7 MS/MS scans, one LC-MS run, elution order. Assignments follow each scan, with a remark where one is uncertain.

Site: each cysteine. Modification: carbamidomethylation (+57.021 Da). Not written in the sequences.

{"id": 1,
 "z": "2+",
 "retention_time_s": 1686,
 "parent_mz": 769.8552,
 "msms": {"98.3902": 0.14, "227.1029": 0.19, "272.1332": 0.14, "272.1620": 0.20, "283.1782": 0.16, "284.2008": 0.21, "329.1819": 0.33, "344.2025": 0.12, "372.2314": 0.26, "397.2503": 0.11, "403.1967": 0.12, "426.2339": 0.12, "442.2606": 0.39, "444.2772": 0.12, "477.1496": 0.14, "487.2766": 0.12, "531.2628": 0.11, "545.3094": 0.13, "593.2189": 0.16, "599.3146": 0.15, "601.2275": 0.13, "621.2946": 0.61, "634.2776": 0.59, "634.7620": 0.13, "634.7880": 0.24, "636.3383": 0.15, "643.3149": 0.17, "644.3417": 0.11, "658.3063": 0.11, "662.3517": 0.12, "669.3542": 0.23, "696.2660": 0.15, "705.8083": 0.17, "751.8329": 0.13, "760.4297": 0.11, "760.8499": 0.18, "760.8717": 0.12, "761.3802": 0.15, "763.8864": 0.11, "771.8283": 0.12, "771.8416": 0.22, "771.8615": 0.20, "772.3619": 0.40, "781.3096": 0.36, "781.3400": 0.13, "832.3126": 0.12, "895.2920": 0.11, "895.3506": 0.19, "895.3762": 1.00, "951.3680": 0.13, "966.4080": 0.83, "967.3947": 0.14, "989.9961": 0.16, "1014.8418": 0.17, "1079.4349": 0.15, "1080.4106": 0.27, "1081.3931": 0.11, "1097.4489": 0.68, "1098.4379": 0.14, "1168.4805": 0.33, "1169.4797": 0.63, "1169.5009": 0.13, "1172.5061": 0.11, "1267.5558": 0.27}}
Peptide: SAIVAMANCSTGSNR, almost certain, 99%
Mods: only the fixed ones
Backbone bonds with an ion: 7 of 14
Peak identities:
621.2946 y6
781.3400 y7
895.3762 y8
966.4080 y9
1097.4489 y10
1168.4805 y11
1267.5558 y12
634.2776 y12²⁺
272.1620 b3
442.2606 b5
644.3417 b7
272.1332 y2-NH3
1079.4349 y10-H2O
1080.4106 y10-NH3
760.8499 prec-H2O²⁺

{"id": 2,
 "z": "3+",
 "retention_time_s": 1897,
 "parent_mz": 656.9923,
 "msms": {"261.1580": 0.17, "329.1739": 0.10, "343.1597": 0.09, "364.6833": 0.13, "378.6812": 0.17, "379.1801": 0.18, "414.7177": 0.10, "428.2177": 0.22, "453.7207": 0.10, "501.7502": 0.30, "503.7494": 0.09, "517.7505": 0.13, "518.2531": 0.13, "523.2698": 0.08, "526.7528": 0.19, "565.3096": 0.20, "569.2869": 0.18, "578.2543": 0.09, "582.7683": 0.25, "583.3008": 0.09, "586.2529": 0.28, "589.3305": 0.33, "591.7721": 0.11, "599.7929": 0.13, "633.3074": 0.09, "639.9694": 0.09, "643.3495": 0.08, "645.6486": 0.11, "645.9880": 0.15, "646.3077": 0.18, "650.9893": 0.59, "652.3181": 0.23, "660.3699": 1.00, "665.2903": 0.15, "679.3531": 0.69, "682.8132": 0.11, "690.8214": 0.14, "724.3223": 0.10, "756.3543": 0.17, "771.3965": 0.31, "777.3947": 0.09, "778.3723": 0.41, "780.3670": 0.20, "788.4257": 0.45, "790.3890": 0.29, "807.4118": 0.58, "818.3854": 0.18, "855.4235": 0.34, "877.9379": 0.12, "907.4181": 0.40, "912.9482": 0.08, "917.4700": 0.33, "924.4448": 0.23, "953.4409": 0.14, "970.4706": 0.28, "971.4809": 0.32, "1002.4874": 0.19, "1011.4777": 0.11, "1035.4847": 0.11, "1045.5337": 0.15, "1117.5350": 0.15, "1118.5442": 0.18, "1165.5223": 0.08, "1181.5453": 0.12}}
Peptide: QSLEHSLEQEQASQINK, highly likely, 90%
Mods: none
Backbone bonds with an ion: 6 of 16
Peak identities:
261.1580 y2
589.3305 y5
660.3699 y6
788.4257 y7
917.4700 y8
1045.5337 y9
523.2698 y9²⁺
924.4448 b8
526.7528 b9²⁺
1181.5453 b10
690.8214 b12²⁺
643.3495 y6-NH3
771.3965 y7-NH3
578.2543 b5-NH3
665.2903 b6-NH3
777.3947 b7-H2O
778.3723 b7-NH3
907.4181 b8-NH3
453.7207 b8-H2O²⁺
1035.4847 b9-NH3
517.7505 b9-H2O²⁺
582.7683 b10-NH3²⁺
646.3077 b11-H2O²⁺
650.9893 prec-H2O³⁺
518.2531 b9-H2O²⁺ iso1

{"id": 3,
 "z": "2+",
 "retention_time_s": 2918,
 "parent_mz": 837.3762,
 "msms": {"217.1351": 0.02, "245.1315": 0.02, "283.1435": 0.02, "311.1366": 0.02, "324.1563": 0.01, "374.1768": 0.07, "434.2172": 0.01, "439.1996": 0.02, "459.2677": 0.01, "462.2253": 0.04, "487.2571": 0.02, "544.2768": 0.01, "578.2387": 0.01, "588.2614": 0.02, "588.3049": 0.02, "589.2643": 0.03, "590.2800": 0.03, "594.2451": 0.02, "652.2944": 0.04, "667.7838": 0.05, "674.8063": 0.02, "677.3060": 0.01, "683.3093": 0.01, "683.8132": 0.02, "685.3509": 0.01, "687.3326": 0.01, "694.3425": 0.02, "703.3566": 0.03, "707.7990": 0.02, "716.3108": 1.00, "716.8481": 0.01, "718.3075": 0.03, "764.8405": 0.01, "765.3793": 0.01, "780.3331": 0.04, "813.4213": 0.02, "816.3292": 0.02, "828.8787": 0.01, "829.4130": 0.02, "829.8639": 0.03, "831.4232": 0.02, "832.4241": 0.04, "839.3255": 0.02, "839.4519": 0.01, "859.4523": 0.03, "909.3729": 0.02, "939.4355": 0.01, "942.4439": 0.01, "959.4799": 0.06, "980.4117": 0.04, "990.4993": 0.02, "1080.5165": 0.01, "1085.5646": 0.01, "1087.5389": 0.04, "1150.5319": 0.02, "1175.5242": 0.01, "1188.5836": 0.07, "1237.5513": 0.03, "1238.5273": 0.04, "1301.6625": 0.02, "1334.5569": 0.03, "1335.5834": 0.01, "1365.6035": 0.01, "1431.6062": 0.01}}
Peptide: ELPPEQAEWCMQR, almost certain, 99%
Mods: only the fixed ones
Backbone bonds with an ion: 7 of 12
Peak identities:
434.2172 y3
594.2451 y4
780.3331 y5
909.3729 y6
980.4117 y7
1334.5569 y10
667.7838 y10²⁺
1431.6062 y11
716.3108 y11²⁺
694.3425 b6
765.3793 b7
1080.5165 b9
707.7990 y11-NH3²⁺
677.3060 b6-NH3
324.1563 internal PPE
652.2944 internal PPEQAE
Likely co-fragmented peptide: MLEITQQQIQDAEK, charge 2, m/z 837.92; its peaks: b2 245.1315, b3 374.1768, b4 487.2571, b5 588.3049, y5 590.2800, y7 831.4232, y8 959.4799, b9 1085.5646, y9 1087.5389, y10 1188.5836, y11 1301.6625

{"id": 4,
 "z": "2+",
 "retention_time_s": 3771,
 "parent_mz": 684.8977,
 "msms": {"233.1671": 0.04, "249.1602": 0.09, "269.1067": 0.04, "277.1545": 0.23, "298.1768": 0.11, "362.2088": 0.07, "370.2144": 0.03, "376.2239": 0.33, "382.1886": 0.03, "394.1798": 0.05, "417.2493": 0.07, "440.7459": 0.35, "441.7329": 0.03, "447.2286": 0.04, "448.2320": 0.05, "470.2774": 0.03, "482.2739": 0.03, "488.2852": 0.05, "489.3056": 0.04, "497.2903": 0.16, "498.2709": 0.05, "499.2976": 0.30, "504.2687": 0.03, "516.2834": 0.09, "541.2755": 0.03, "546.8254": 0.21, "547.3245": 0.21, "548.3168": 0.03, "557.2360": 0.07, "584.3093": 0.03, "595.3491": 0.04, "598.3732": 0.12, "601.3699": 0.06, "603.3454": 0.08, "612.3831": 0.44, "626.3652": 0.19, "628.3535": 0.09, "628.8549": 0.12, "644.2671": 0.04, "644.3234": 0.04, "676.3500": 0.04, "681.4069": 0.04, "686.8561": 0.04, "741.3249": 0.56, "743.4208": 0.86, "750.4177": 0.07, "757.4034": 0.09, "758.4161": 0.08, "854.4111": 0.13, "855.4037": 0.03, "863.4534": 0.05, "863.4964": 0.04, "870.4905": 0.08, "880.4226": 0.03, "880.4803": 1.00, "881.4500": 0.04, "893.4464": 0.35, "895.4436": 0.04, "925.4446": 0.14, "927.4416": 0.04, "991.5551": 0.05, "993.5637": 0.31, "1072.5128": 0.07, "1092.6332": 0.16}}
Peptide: LYVIHMLPNLR, almost certain, 99%
Mods: none
Backbone bonds with an ion: 7 of 10
Peak identities:
499.2976 y4
612.3831 y5
743.4208 y6
880.4803 y7
440.7459 y7²⁺
993.5637 y8
497.2903 y8²⁺
1092.6332 y9
546.8254 y9²⁺
628.3535 y10²⁺
277.1545 b2
376.2239 b3
489.3056 b4
626.3652 b5
757.4034 b6
870.4905 b7
482.2739 y4-NH3
595.3491 y5-NH3
298.1768 y5-NH3²⁺
863.4534 y7-NH3
249.1602 a2
598.3732 a5
269.1067 internal HM
382.1886 internal IHM
547.3245 y9²⁺ iso1
628.8549 y10²⁺ iso1

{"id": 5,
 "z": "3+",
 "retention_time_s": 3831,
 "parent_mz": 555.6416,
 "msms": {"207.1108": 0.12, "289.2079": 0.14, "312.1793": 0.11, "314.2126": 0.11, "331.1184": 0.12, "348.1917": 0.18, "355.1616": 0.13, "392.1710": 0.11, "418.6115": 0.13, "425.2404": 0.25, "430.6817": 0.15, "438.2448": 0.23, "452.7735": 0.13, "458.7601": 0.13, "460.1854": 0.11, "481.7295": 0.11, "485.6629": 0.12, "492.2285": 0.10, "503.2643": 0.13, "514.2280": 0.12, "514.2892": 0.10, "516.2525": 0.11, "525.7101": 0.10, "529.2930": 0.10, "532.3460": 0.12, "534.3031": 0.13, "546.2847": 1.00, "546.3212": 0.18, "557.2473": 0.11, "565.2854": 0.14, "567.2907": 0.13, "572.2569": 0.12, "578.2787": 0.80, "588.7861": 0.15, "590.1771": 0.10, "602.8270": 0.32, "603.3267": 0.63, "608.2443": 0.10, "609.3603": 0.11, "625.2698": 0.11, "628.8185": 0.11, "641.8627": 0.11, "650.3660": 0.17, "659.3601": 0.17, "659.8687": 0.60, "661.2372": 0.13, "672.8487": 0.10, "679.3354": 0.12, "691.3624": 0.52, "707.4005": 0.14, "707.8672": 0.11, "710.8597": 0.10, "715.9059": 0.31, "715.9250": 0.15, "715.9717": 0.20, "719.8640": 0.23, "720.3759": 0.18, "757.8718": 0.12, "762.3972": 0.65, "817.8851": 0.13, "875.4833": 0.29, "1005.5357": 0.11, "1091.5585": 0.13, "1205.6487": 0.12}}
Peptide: SFILLSEIALHEHR, almost certain, 99%
Mods: none
Backbone bonds with an ion: 9 of 13
Peak identities:
312.1793 y2
578.2787 y4
691.3624 y5
762.3972 y6
875.4833 y7
438.2448 y7²⁺
1091.5585 y9
546.2847 y9²⁺
602.8270 y10²⁺
659.3601 y11²⁺
715.9059 y12²⁺
348.1917 b3
650.3660 y11-H2O²⁺
707.4005 y12-NH3²⁺
207.1108 a2

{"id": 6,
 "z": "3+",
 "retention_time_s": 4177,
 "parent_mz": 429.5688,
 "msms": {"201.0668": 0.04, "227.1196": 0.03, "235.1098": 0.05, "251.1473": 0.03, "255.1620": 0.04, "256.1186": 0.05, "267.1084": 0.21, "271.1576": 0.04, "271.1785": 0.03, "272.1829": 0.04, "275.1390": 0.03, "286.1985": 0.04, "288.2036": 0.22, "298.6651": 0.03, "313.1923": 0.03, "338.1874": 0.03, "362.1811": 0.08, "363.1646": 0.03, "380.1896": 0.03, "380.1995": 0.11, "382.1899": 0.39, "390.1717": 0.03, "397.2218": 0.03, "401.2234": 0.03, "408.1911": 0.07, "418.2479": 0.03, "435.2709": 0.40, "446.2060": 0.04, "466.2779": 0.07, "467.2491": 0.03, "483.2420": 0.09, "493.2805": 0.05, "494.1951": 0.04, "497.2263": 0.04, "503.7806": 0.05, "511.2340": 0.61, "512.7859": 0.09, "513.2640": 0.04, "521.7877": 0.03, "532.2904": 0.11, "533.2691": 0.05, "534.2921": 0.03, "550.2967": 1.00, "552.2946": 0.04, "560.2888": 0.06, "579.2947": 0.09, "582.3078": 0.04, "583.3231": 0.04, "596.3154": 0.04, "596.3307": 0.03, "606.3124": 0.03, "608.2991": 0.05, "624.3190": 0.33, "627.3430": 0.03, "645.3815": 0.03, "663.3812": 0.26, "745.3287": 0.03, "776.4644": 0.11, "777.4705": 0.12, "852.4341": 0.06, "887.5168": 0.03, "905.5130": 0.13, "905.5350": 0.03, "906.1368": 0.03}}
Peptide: MLHELIDFIR, almost certain, 99%
Mods: none
Backbone bonds with an ion: 7 of 9
Peak identities:
288.2036 y2
435.2709 y3
550.2967 y4
663.3812 y5
776.4644 y6
905.5130 y7
521.7877 y8²⁺
382.1899 b3
511.2340 b4
256.1186 b4²⁺
624.3190 b5
852.4341 b7
271.1785 y2-NH3
418.2479 y3-NH3
532.2904 y4-H2O
533.2691 y4-NH3
645.3815 y5-H2O
512.7859 y8-H2O²⁺
227.1196 b2-H2O
606.3124 b5-H2O
483.2420 a4
267.1084 internal HE
362.1811 internal LHE-H2O
380.1896 internal LHE
493.2805 internal LHEL

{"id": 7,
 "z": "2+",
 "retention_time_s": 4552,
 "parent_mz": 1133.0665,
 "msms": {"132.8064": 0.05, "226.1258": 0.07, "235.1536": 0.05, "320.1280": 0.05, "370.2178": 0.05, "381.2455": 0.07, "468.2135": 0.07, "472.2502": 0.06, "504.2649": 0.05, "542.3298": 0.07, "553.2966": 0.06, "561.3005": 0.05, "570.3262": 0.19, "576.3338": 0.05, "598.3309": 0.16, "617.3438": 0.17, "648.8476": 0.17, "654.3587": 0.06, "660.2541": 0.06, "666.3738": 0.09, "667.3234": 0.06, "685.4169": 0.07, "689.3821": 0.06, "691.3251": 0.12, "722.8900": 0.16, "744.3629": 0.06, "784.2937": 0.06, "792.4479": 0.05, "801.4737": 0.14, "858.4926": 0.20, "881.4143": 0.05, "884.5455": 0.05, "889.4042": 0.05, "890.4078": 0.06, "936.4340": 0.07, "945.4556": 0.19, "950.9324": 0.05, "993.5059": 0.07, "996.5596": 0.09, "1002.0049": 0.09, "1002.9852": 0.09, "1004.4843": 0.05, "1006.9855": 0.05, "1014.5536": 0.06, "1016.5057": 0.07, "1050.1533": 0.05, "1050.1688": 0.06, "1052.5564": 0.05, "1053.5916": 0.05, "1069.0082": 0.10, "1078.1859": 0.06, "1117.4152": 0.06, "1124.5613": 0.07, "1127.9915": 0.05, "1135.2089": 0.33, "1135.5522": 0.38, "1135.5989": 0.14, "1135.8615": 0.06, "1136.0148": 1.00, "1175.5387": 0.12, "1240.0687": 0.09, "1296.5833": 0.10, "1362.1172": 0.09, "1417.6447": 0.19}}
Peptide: YVLISGCDTGFGHGLAIELDK, more likely than not, 65%; or YVLISGCDTGFGHGLALELDK, less likely, 25%
I/L variants: identical fragment masses.
Peak identities under the best match:
504.2649 y4
617.3438 y5
801.4737 y7
858.4926 y8
1052.5564 y10
945.4556 y18²⁺
1002.0049 y19²⁺
576.3338 b5
936.4340 y18-H2O²⁺
890.4078 b8-H2O
993.5059 b19-H2O²⁺
1124.5613 prec-NH3²⁺

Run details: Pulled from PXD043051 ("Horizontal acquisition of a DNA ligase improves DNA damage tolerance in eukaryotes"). organism=Adineta vaga. Recorded for this sample: material: whole animal soluble protein extract. The proteins were cleaved with trypsin. Recorded on timsTOF Pro.